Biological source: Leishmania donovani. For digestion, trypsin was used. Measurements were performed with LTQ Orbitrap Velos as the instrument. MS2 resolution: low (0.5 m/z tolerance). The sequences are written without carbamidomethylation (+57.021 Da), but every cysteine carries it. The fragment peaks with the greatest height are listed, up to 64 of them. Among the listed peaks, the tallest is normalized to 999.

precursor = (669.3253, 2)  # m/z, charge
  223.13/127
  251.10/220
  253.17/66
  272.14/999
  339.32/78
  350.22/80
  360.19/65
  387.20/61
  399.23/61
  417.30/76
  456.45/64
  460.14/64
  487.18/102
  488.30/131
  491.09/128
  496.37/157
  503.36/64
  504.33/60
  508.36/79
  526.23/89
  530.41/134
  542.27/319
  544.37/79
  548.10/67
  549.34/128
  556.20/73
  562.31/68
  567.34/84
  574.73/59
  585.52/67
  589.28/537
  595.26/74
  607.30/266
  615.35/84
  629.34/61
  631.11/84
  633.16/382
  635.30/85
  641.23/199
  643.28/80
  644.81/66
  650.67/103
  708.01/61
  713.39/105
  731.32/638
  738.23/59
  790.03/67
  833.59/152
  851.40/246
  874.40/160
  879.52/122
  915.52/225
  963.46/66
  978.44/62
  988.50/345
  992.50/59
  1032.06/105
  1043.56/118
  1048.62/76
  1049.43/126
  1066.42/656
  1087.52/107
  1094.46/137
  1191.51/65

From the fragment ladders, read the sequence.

Precursor m/z 669.3253, charge 2+, neutral mass 1336.636 Da.

y series, read from the C-terminus, beginning at water plus a proton (19.018):
y2 272.14: +253.12 = possibly P + R
y3 387.20: +115.06 = D
y4 488.30: +101.10 = T
y5 589.28: +100.98 = T
y7 731.32: +142.04 = a gap consistent with A + A
y? 874.40: +143.08 = a gap (residues unknown)
y? 988.50: +114.10 = N
y? 1087.52: +99.02 = V
Subtract the last y ion from the whole peptide (MH+): 250.12 = possibly H + L/I, or S + Y

b series, reading in from the N-terminus, initial value a proton (1.007):
b2 251.10: +250.09 = possibly H + L/I, or S + Y
b3 350.22: +99.12 = V
b5 607.30: +257.08 = possibly A + W, or C(+57.02) + P, or E + K/Q, or R + T
b? 1066.42: +459.12 = a gap (residues unknown)
The whole peptide (MH+ - H2O) lies 253.21 above the last b ion, matching possibly P + R

So far the sequence reads <250.09>VN<143.08><142.04>TTD<253.12>, with masses in place of the unread parts.

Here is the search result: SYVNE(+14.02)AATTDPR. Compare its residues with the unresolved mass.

250.09: SY, 250.095 by calculation
143.08: E(+14.02), 143.058 by calculation
142.04: AA, 142.074 by calculation
253.12: PR, 253.154 by calculation
The peptide's calculated mass is 1336.626 Da.

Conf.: 90%
Fragment assignments:
272.14: y2
387.20: y3
488.30: y4
589.28: y5
731.32: y7
874.40: y8
988.50: y9
1087.52: y10
544.37: y10++
251.10: b2
350.22: b3
607.30: b5
1066.42: b10
643.28: y6-NH3
713.39: y7-H2O
1049.43: b10-NH3
223.13: a2